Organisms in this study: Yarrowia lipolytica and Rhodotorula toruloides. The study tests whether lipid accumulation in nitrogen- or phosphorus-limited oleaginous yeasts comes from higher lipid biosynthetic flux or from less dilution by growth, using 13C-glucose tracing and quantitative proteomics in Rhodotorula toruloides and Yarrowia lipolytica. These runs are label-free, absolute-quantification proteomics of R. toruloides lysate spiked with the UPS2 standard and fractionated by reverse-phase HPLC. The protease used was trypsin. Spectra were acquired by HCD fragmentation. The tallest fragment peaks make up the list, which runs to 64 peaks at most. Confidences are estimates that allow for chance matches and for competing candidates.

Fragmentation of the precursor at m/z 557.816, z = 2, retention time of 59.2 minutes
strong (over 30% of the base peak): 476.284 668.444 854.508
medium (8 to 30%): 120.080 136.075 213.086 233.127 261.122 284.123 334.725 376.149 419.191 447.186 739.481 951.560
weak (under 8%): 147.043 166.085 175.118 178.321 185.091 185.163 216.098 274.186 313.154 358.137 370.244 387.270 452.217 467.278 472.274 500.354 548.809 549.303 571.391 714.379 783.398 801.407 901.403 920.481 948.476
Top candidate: YPDAPAILVR 99%
Elemental formula: C52H83N13O14; Calculated monoisotopic mass: 1113.6182 Da; Explained intensity: 90%; Bond coverage: 9 of 9; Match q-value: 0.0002; Protein match: Methylthioribulose-1-phosphate dehydratase (MDE1, A0A2T0A564); Measured neutral mass: 1113.617 Da
Fragment annotation:
136.075 → imm(Y)
175.118 → y1
185.091 → int. PD-CO
213.086 → int. PD
233.127 → a2
261.122 → b2
274.186 → y2
284.123 → int. PDA
334.725 → y6++
358.137 → b3-H2O
370.244 → y7++
376.149 → b3
387.270 → y3
419.191 → a4
447.186 → b4
467.278 → y9-H2O++
476.284 → y9++
500.354 → y4
548.809 → prec-H2O++
549.303 → prec-NH3++
571.391 → y5
668.444 → y6
739.481 → y7
854.508 → y8
951.560 → y9